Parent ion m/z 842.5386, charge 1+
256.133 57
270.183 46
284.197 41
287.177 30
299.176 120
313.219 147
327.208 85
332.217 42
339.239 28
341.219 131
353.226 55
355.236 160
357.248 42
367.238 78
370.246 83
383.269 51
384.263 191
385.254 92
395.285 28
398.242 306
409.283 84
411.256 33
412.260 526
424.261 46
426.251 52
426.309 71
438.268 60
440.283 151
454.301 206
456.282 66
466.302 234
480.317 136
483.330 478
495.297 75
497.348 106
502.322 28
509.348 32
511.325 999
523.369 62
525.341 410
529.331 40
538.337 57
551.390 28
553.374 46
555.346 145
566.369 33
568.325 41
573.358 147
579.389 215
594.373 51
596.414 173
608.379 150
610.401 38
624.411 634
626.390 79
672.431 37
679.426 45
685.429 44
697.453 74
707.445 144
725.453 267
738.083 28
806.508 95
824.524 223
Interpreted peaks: 332.217 is y3 +LTV; 502.322 is y5 +GL; 573.358 is y6 +A; 672.431 is y7 +V; 270.183 is b3 +VAV; 341.219 is b4 +A; 398.242 is b5 +G; 511.325 is b6 +L; 624.411 is b7 +L; 725.453 is b8 +T; 555.346 is y6-H2O; 707.445 is b8-H2O; 313.219 is a4; 370.246 is a5; 483.330 is a6; 596.414 is a7; 697.453 is a8; 824.524 is prec-H2O; 284.197 is int(GLL); 299.176 is int(AVAG); 355.236 is int(AGLL)
Peptide: VAVAGLLTV (90%)
Theoretical neutral mass: 841.5273 Da; Precursor mass error: +4.8 ppm; Matched intensity: 52%; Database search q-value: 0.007; Protein's organism: Homo sapiens; Neutral mass: 841.531 Da; Residues whose order the peaks leave open: V1-A2

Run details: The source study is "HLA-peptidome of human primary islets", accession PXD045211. The sample was prepared from Homo sapiens. Experimental condition: material: pancreatic islets; clinical group: non-diabetic donor; treatment: none (untreated); extract: HLA class I-bound peptides (W6/32 immunoprecipitation). Keep in mind that nobody digested this sample with a protease before measuring it. The spectra were recorded on timsTOF SCP.